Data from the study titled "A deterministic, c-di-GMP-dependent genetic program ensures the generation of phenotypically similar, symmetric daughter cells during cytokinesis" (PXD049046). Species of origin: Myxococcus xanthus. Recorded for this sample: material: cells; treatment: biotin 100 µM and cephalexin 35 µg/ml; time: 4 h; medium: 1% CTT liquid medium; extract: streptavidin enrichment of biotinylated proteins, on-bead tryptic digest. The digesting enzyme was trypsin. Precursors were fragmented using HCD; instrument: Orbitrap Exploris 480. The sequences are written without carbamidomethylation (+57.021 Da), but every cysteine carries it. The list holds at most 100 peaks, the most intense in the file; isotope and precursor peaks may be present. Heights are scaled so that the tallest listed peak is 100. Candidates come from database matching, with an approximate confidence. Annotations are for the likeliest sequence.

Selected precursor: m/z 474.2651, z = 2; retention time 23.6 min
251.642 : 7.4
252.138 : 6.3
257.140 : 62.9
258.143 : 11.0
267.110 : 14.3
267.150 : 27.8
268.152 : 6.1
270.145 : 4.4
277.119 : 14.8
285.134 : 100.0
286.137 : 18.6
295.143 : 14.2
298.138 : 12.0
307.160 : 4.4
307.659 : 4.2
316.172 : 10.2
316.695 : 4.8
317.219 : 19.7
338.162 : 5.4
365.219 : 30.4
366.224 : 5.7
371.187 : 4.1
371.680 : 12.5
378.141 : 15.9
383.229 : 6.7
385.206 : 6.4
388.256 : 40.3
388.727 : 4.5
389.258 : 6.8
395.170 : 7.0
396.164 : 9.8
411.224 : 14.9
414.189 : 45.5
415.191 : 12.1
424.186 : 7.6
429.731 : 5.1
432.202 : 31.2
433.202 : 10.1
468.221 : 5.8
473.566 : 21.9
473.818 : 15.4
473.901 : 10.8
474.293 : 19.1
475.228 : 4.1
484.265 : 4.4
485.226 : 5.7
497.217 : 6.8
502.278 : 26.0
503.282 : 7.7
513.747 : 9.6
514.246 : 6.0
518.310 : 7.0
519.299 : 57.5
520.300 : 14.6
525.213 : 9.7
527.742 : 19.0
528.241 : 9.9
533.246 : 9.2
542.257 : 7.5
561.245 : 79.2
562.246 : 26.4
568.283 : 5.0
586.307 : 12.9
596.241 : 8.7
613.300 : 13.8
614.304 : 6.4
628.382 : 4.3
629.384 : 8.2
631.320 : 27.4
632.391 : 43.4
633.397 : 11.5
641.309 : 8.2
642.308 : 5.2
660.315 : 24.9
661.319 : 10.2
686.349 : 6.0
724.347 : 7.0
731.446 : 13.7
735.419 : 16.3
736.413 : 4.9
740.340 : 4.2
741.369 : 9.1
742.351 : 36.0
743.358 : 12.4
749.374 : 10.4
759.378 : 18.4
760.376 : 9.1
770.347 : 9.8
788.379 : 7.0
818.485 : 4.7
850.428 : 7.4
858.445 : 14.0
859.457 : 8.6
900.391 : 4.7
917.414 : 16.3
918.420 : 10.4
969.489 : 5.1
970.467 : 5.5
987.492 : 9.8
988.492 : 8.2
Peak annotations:
y3 +LGK	317.219
y4 +A	388.256
y5 +M	519.299
y6 +L	632.391
y6^2	316.695
y7 +V	731.446
y8 +S	818.485
b6	631.320
y5-NH3	502.278
y5-NH3^2	251.642
b3-H2O	298.138
b4-H2O	411.224
b5-H2O	542.257
b6-H2O	613.300
internal LMA	316.172
y4 iso1	389.258
y5-NH3 iso1	503.282
y5 iso1	520.300
b6-H2O iso1	614.304
y6 iso1	633.397
Assignment: ESVLMALGK
Reliability: 99%
Other contenders: none in contention
Modified residues: none | Calculated mass: 946.5158 Da | Bonds covered: 6 of 8 | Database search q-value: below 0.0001 | Order not fixed by the main ion series: L7-K9
Looks chimeric with: HFFEVQEHFAK (3+, m/z 473.57): b2 285.134, y3 365.219, b3 432.202, b4 561.245, b5 660.315, y6 759.378, b6 788.379, b7 917.414, y8 987.492